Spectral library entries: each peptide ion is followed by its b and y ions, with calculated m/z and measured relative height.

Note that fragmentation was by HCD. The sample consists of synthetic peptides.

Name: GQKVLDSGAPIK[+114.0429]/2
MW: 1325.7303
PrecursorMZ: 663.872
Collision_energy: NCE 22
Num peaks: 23
186.087 60 b2
261.156 589 y1
314.182 60 b3
374.240 60 y2
413.251 160 b4
471.293 999 y3
477.256 20 b10++
526.335 150 b5
542.330 60 y4
571.332 150 y10++
599.351 80 y5
635.362 100 y11++
641.362 180 b6
686.383 210 y6
728.394 60 b7
785.415 40 b8
801.410 180 y7
856.452 699 b9
914.494 210 y8
953.505 40 b10
1013.563 190 y9
1066.589 519 b11
1141.658 70 y10

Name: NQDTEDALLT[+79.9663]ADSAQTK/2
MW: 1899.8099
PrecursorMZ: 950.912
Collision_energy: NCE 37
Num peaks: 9
147.113 549 y1
243.109 959 b2
248.160 509 y2
358.136 390 b3
376.219 320 y3
447.256 320 y4
534.288 999 y5
649.315 589 y6
720.352 579 y7

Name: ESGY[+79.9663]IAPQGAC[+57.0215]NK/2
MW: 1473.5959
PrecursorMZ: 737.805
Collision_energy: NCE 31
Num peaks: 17
147.113 20 y1
261.156 30 y2
274.103 30 b3
387.682 40 y7++
421.186 80 y3
423.200 10 y8++
492.223 30 y4
517.133 130 b4
549.245 160 y5
630.217 60 b5
677.304 40 y6
701.254 50 b6
774.356 999 y7
845.393 400 y8
958.477 150 y9
1201.507 20 y10
1258.529 20 y11